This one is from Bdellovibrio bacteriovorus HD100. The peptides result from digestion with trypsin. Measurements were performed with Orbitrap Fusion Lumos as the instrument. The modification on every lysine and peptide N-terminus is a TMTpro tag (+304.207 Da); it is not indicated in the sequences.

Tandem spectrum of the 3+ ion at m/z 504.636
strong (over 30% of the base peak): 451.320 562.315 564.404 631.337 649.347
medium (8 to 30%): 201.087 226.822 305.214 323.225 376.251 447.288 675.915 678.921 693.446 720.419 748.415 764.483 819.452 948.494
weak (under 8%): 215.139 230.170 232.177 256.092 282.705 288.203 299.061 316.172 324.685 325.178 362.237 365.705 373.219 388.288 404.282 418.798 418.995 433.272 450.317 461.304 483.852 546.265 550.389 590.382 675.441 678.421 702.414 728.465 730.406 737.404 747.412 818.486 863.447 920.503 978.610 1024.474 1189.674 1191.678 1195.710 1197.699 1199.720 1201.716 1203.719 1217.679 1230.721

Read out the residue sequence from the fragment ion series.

The precursor's neutral mass is 1510.886 Da, given m/z 504.636 and charge 3+.

In the y series, reading runs from the C-terminus and begins at water plus a proton (19.018):
y1 451.320: +432.302 = K(+304.21)
y2 564.404: +113.084 = L/I
y3 693.446: +129.042 = E
y4 764.483: +71.037 = A
Last y ion to MH+: 747.41 = a gap (residues unknown)

b ions: N-terminus first, starting mass one proton (1.007):
b1 376.251: +375.244 = A with the terminal +304.21
b2 447.288: +71.037 = A
b3 562.315: +115.027 = D
b4 649.347: +87.032 = S
b5 748.415: +99.068 = V
b6 819.452: +71.037 = A
b7 948.494: +129.042 = E
Between the last b ion and the whole peptide (MH+ - H2O): 545.39 = perhaps K(+304.21) + L/I (order unknown)

The matched peptide is AADSVAEIK, calculated mass 1510.885 Da. Note that the steps do not separate L from I.

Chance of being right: 0.99
Annotation: 201.087 (int AE), 282.705 (y2(2+)), 305.214 (cleaved tag), 376.251 (b1), 447.288 (b2), 451.320 (y1), 562.315 (b3), 564.404 (y2), 631.337 (b4-18), 649.347 (b4), 675.441 (y3-18), 693.446 (y3), 720.419 (a5), 730.406 (b5-18), 748.415 (b5), 764.483 (y4), 819.452 (b6), 920.503 (a7), 948.494 (b7)